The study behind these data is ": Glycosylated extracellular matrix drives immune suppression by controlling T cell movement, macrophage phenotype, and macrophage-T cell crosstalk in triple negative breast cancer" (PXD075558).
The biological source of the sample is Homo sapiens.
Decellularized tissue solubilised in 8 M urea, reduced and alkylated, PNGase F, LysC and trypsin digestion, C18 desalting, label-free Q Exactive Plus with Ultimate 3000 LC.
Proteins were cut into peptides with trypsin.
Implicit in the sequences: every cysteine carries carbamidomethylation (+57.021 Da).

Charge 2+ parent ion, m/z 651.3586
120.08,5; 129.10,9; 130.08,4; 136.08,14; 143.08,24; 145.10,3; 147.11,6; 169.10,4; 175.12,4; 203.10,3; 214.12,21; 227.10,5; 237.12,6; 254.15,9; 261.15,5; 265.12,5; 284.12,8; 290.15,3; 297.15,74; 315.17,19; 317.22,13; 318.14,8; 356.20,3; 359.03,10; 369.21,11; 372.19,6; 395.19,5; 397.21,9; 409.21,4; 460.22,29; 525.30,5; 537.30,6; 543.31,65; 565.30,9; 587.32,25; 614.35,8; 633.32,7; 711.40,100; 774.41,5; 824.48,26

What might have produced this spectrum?
(carb)-VATYLPAPEGLK
Probability correct: 0.90
Alternatives: none

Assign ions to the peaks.
129.10 [y1-H2O], 130.08 [y1-NH3], 136.08 [immonium Y], 143.08 [b1], 147.11 [y1], 169.10 [internal PA], 214.12 [b2], 227.10 [internal PE], 237.12 [internal TY-CO], 265.12 [internal TY], 284.12 [internal PEG], 297.15 [b3-H2O], 315.17 [b3], 317.22 [y3], 356.20 [y7++], 395.19 [internal PAPE], 397.21 [internal PEGL], 460.22 [b4-H2O], 525.30 [y5-H2O], 543.31 [y5], 565.30 [internal PAPEGL], 614.35 [y6], 711.40 [y7], 824.48 [y8]

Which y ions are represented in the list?
y1, y3, y5, y6, y7 and y8.

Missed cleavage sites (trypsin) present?
Zero missed sites.

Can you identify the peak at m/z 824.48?
m/z 824.48 is identified as y8, representing the last 8 residues (LPAPEGLK), charge 1+.

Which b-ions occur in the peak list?
b1, b2 and b3.